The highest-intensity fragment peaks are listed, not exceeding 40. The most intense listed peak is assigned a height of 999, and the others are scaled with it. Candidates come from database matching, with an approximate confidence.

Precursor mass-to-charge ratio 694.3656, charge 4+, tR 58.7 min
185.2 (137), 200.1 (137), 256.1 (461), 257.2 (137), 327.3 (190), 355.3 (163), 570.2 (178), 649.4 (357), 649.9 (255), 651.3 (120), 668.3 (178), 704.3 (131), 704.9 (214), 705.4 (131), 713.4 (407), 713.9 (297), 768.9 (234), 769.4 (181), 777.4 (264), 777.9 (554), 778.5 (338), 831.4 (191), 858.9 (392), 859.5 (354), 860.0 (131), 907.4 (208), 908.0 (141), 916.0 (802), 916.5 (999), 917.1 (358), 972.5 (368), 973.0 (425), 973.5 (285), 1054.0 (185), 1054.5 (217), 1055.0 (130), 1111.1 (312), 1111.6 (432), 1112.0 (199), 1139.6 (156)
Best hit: AALVAQNYINYQQGTPHRVFEVQK 0.99
Chemical formula: C125H192N36O36
Error: +1.2 ppm
Explained intensity: 46%
Backbone bonds with an ion: 11 of 23
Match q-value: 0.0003
Species: Homo sapiens
Measured neutral mass: 2773.433 Da
Peak labels:
b3 256.1
a4 327.3
b4 355.3
y9++ 570.2
y11++ 649.4
b7-NH3 651.3
b7 668.3
y12-H2O++ 704.3
y12++ 713.4
y13++ 777.9
b8 831.4
y14++ 858.9
y15++ 916.0
y16++ 972.5
y17++ or b19-H2O++ 1054.0
y18++ 1111.6
y9 1139.6

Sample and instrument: Sample organism: Homo sapiens. Conditions of this sample: clinical group: ovarian surgery patients. enzyme=trypsin. Spectra were acquired by HCD fragmentation; the instrument was Orbitrap Eclipse. Expect fragment mass errors of up to 0.5 m/z.